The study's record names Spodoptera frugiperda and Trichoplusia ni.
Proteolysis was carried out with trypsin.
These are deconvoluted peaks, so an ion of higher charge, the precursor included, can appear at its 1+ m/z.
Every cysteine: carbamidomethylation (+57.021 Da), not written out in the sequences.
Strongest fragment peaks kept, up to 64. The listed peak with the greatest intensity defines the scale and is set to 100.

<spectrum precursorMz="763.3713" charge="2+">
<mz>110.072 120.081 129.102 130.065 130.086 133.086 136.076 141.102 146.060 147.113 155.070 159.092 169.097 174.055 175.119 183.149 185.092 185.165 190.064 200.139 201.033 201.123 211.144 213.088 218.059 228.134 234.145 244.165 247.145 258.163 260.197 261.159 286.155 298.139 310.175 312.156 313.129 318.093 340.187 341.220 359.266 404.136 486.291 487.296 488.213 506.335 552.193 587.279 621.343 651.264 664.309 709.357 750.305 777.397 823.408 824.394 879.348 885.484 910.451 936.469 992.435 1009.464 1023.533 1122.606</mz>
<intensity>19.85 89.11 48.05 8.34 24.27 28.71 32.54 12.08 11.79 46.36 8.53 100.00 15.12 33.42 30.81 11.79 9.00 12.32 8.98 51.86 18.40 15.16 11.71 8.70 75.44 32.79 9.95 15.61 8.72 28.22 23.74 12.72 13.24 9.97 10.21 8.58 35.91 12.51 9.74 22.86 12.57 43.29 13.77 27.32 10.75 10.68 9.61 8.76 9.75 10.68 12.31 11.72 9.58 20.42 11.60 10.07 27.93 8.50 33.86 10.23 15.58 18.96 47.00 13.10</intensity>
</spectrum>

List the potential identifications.
GCWVLSSDDFVLK 0.99

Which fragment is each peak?
147.113 = y1, 260.197 = y2, 359.266 = y3, 506.335 = y4, 910.451 = y8, 1023.533 = y9, 1122.606 = y10, 218.059 = b2, 404.136 = b3, 129.102 = y1-H2O, 130.086 = y1-NH3, 190.064 = a2, 318.093 = int(SDD), 120.081 = immonium F, 159.092 = immonium W

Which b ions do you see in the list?
b2 and b3.